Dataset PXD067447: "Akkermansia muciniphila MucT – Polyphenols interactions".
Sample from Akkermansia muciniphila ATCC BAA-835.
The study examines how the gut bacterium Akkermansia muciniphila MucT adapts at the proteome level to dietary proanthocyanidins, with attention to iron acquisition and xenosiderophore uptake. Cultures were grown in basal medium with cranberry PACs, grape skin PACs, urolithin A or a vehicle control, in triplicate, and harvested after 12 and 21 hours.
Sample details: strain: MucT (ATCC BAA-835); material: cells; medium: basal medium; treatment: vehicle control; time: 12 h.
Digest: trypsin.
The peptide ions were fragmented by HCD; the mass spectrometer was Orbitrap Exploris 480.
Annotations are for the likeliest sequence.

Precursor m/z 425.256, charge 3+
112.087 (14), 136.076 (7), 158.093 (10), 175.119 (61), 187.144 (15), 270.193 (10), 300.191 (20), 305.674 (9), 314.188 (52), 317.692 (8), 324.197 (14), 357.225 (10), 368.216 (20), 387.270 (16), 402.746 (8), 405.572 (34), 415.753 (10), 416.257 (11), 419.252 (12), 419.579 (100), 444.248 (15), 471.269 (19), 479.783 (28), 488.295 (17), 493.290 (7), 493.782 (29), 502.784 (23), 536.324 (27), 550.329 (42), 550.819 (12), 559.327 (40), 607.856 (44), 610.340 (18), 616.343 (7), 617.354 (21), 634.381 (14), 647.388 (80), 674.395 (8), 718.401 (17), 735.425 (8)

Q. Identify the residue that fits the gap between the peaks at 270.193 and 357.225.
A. Here the gap is 87.032, a match for serine (S) with its residue mass of 87.032.

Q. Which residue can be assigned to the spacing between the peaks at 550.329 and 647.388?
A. Measured gap 97.059 versus residue mass 97.053: a match to proline (P).

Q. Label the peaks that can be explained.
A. {"imm. R-NH3": 112.087, "imm. Y": 136.076, "y1-NH3": 158.093, "y1": 175.119, "b2": 270.193, "b5-NH3 2+": 305.674, "b5 2+": 314.188, "y5 2+": 324.197, "b3": 357.225, "y3": 387.270, "parent-H2O 3+": 419.252, "parent-NH3 3+": 419.579, "b7 2+": 444.248, "b4": 471.269, "b8 2+": 493.782, "y8 2+": 502.784, "y4": 550.329, "y9-NH3 2+": 550.819, "y9 2+": 559.327, "b5-NH3": 610.340, "y5": 647.388}

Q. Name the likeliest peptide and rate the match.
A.
  RLSNRPYVIR [high]